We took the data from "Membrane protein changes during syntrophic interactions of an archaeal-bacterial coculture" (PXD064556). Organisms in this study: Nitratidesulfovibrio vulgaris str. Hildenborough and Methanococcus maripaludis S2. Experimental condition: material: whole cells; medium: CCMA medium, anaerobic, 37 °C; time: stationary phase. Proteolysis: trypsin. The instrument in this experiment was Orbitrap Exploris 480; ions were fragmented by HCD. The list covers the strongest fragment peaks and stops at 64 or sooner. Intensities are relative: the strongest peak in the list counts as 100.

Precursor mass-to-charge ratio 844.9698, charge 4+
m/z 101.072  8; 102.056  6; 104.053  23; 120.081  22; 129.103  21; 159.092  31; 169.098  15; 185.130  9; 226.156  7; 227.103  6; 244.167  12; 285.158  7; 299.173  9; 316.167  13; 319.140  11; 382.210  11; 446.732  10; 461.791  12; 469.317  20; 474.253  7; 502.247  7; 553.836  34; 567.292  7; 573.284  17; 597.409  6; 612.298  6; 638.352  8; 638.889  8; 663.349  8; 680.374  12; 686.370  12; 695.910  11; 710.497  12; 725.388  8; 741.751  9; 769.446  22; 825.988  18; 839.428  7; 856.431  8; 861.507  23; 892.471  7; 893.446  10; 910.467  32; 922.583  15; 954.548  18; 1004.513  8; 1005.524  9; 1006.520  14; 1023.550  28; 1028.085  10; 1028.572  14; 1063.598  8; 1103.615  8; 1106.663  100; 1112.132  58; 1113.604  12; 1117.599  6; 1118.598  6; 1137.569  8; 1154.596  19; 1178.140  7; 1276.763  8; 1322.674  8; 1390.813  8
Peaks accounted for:
  244.167 y2
  469.317 y4
  597.409 y5
  710.497 y6
  922.583 y8
  461.791 y8^2
  1106.663 y10
  553.836 y10^2
  1276.763 y12
  638.889 y12^2
  1390.813 y13
  695.910 y13^2
  769.446 y14^2
  825.988 y15^2
  861.507 y16^2
  954.548 y17^2
  1028.085 y18^2
  1063.598 y19^2
  1112.132 y20^2
  741.751 y20^3
  185.130 b2
  299.173 b3
  567.292 b6
  680.374 b7
  910.467 b9
  1023.550 b10
  1154.596 b11
  1322.674 b13
  129.103 y1-18
  226.156 y2-18
  1103.615 y20-17^2
  663.349 b7-17
  893.446 b9-17
  1006.520 b10-17
  1137.569 b11-17
  169.098 internal-PA
  285.158 internal-GNI
  316.167 internal-PAF
  319.140 internal-FNG
  382.210 internal-PGNI
  502.247 internal-PAFW
  573.284 internal-PAFWA
  612.298 internal-PGNITE
  638.352 internal-PSPDLK
  686.370 internal-PAFWAL
  102.056 immonium E
  104.053 immonium M
  120.081 immonium F
  159.092 immonium W
Proposed sequence: LANPGNITELMPAFWALFNGLPSPDLKPKPK (prob. 0.90)
Modifications: none | Intensity explained: 87% | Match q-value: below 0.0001 | Protein's organism: Nitratidesulfovibrio vulgaris | Order taken from the database: L1-A2, P4-N6, T8-E9, G20-L21, P22-S23, P24-D25, P28-K29, P30-K31